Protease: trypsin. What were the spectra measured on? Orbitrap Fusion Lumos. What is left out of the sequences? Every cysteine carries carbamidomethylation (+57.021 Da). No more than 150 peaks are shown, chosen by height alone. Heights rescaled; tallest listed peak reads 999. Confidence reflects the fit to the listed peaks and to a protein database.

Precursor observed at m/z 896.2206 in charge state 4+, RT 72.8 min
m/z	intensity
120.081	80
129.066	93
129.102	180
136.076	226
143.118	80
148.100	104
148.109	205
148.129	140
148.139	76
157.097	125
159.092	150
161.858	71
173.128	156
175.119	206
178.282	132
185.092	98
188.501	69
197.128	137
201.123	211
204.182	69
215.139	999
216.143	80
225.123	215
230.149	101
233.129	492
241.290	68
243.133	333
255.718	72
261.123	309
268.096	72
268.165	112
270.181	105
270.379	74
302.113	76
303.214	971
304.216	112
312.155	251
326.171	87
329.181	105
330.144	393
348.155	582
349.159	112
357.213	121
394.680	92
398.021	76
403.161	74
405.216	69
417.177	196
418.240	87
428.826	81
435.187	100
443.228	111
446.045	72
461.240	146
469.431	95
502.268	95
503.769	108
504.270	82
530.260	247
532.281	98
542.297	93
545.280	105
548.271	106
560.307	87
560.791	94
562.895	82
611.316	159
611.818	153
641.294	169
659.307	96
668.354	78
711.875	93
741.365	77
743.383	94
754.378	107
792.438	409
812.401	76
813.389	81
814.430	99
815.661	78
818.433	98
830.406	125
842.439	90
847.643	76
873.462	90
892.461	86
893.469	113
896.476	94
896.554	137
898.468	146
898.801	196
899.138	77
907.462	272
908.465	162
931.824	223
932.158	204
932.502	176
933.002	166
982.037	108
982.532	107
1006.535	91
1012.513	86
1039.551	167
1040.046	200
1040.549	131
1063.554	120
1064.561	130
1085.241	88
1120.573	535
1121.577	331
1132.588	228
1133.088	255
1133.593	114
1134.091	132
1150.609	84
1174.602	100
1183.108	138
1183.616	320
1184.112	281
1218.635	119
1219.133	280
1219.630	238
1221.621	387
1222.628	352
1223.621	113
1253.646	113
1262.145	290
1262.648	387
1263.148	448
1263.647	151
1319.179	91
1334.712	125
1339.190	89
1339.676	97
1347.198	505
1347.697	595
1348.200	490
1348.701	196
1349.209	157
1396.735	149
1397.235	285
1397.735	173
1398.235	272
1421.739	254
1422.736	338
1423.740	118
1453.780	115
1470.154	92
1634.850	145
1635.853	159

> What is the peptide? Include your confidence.
1) EISPYSIVGLSATWDVTKNVSLTGGVDNLFDKR | high

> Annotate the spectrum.
y1 +R at 175.12, y2 +K at 303.21, y3 +D at 418.24, y6 +NLF at 792.44, y7 +D at 907.46, y8 +V at 1006.54, y8 2+ at 503.77, y9 +G at 1063.55, y9 2+ at 532.28, y10 +G at 1120.57, y10 2+ at 560.79, y11 +T at 1221.62, y11 2+ at 611.32, y12 +L at 1334.71, y13 +S at 1421.74, y15 +NV at 1634.85, y18 2+ +VTK at 982.04, y19 2+ +D at 1039.55, y20 2+ +W at 1132.59, y21 2+ +T at 1183.11, y22 2+ +A at 1218.64, y23 2+ +S at 1262.15, y25 2+ +GL at 1347.20, y25 3+ at 898.47, y26 2+ +V at 1396.74, b2 +EI at 243.13, y16-NH3 2+ at 873.46, y21-NH3 2+ at 1174.60, b2-H2O at 225.12, b3-H2O at 312.16, b6-H2O at 659.31, a2 at 215.14, internal VG-CO at 129.10, internal VG at 157.10, internal IS-CO at 173.13, internal SP at 185.09, internal IS at 201.12, internal TK at 230.15, internal PY-CO at 233.13, internal PY at 261.12, internal IVG at 270.18, internal WD at 302.11, internal GLSA at 329.18, internal SPY-H2O at 330.14, internal SPY at 348.16, internal SIVG at 357.21, internal TWD at 403.16, internal SPYS at 435.19, internal ISPY at 461.24, internal PYSIV at 560.31, imm. F at 120.08, imm. Y at 136.08, imm. W at 159.09, a2 iso1 at 216.14, y2 iso1 at 304.22, internal SPY iso1 at 349.16, y8 2+ iso1 at 504.27, y11 2+ iso1 at 611.82, y25 3+ iso1 at 898.80, y25 3+ iso2 at 899.14, y7 iso1 at 908.47, y18 2+ iso1 at 982.53, y19 2+ iso1 at 1040.05, y19 2+ iso2 at 1040.55, y9 iso1 at 1064.56, y10 iso1 at 1121.58, y20 2+ iso1 at 1133.09, y20 2+ iso2 at 1133.59, y20 2+ iso3 at 1134.09, y21 2+ iso1 at 1183.62, y21 2+ iso2 at 1184.11, y22 2+ iso1 at 1219.13, y22 2+ iso2 at 1219.63, y11 iso1 at 1222.63, y11 iso2 at 1223.62, y23 2+ iso1 at 1262.65, y23 2+ iso2 at 1263.15, y23 2+ iso3 at 1263.65, y25 2+ iso1 at 1347.70, y25 2+ iso2 at 1348.20, y25 2+ iso3 at 1348.70, y26 2+ iso1 at 1397.24, y26 2+ iso2 at 1397.74, y26 2+ iso3 at 1398.24, y13 iso1 at 1422.74, y13 iso2 at 1423.74, y15 iso1 at 1635.85

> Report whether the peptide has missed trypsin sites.
Total missed: 2 (after K18 and K32).

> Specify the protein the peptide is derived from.
Ferrienterobactin receptor (fepA, P05825), residues 672 to 704.

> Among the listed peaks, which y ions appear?
y1, y2, y3, y6, y7, y8, y9, y10, y11, y12, y13, y15, y18, y19, y20, y21, y22, y23, y25 and y26.